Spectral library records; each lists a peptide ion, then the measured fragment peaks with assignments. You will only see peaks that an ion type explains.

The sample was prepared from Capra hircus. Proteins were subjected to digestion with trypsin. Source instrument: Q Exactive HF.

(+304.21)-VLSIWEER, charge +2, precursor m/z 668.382
102.055: 125 imm. E
112.087: 87 imm. R-NH3
158.092: 200 y1-NH3
159.092: 571 imm. W
175.120: 1000 y1
287.136: 171 y2-NH3
304.162: 906 y2
376.285: 183 a1
404.278: 866 b1
517.362: 218 b2
586.384: 212 b3-H2O
602.255: 196 y4-NH3
604.393: 294 b3
619.283: 327 y4
699.471: 154 b4-H2O
717.482: 112 b4
732.374: 180 y5
819.399: 587 y6
932.478: 858 y7
Reliability: 0.99

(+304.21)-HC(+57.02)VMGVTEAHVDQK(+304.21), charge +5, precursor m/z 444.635
101.071: 60 imm. Q
102.055: 91 imm. E
104.053: 144 imm. M
110.071: 936 imm. H
133.043: 481 imm. C(cam)
221.637: 332 b1(2+)
258.146: 66 internal-GVT
301.653: 1000 b2(2+)
305.210: 83 whole tag
308.173: 51 internal-AHV
320.136: 48 internal-EAH-H2O
338.146: 97 internal-EAH
351.187: 387 b3(2+)
414.276: 138 a1
416.709: 71 b4(2+)
423.198: 71 internal-AHVD
442.268: 465 b1
451.313: 140 y1
457.253: 34 y5-NH3(2+)
465.769: 58 y5(2+)
536.274: 48 b7-H2O(2+)
536.772: 51 b7-H2O(2+) M+1
545.274: 21 b7(2+)
562.346: 87 y2-NH3
579.379: 38 y2
602.299: 116 b2
694.397: 87 y3
701.370: 54 b3
793.474: 43 y4
889.431: 82 b5
988.509: 23 b6
Reliability: 0.99

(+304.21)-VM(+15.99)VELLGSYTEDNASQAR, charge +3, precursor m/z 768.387
101.071: 72 imm. Q
102.055: 319 imm. E
112.087: 67 imm. R-NH3
136.076: 1000 imm. Y
158.093: 66 y1-NH3
175.119: 507 y1
216.097: 98 internal-SQ
219.117: 65 internal-M(+15.99)V-CO
246.156: 179 y2
247.110: 103 internal-M(+15.99)V
305.209: 211 whole tag
342.203: 63 internal-VEL
357.190: 72 y3-NH3
376.154: 84 internal-M(+15.99)VE
404.277: 734 b1
461.247: 171 y4
487.315: 190 b2-CH4SO
532.288: 112 y5
551.312: 581 b2
629.302: 106 y6-NH3
646.328: 493 y6
650.380: 418 b3
715.425: 340 b4-CH4SO
751.427: 68 a4
761.350: 341 y7
779.422: 887 b4
828.507: 159 b5-CH4SO
890.397: 344 y8
892.507: 465 b5
991.445: 330 y9
1005.587: 132 b6
1131.626: 149 b8-H2O
1154.514: 85 y10
1241.521: 102 y11
1298.552: 193 y12
Reliability: 0.99